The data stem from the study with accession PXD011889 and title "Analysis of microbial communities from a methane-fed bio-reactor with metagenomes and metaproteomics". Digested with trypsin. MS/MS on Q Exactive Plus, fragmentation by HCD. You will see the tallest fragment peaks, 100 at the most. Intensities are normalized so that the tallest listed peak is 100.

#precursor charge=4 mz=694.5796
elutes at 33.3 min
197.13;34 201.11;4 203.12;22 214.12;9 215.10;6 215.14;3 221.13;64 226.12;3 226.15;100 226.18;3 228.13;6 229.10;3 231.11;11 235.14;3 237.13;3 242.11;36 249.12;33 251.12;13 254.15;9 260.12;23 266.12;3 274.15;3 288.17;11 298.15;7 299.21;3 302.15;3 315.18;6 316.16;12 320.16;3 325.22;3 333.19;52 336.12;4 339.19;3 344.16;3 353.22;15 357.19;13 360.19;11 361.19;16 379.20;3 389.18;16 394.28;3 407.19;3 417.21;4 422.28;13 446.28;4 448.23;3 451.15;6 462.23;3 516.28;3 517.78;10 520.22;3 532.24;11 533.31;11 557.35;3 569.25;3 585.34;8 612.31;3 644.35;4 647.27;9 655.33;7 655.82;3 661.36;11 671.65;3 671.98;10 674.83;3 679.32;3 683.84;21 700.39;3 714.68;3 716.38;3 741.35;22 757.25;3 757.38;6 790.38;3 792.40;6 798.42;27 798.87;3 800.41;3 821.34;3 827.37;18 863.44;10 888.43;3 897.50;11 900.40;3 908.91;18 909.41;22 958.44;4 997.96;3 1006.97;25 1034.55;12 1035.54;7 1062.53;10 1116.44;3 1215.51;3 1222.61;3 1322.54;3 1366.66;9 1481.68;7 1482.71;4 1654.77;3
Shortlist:
1. SATFMPKP[+15.9949]VFGDN[+0.9840]GSGMHVHQSIWK | 0.80
2. SATFM[+15.9949]PKPVFGDN[+0.9840]GSGMHVHQSIWK | 0.10
The doubt is over which residue is modified.
Precursor neutral mass: 2774.289 Da
Matched peaks (top candidate): 242.11 [b3-H2O+] | 260.12 [b3+] | 315.18 [y2-H2O+] | 316.16 [y2-NH3+] | 333.19 [y2+] | 357.19 [int MPK] | 360.19 [int P[+15.9949]VF] | 379.20 [a4+] | 389.18 [b4-H2O+] | 407.19 [b4+] | 417.21 [int P[+15.9949]VFG] | 446.28 [y3+] | 516.28 [y4-NH3+] | 517.78 [y8++] | 520.22 [b5-H2O+] | 532.24 [int P[+15.9949]VFGD] | 533.31 [y4+] | 585.34 [int PKP[+15.9949]VF] | 647.27 [int P[+15.9949]VFGDN[+0.9840]] | 655.33 [y11++] | 661.36 [y5+] | 671.65 [y18+++] | 674.83 [y12-H2O++] | 683.84 [y12++] | 741.35 [y13++] | 790.38 [y21+++] | 798.42 [y6+] | 798.87 [y14++] | 827.37 [y15++] | 897.50 [y7+] | 997.96 [y18-H2O++] | 1006.97 [y18++] | 1034.55 [y8+] | 1222.61 [y10+] | 1366.66 [y12+] | 1481.68 [y13+]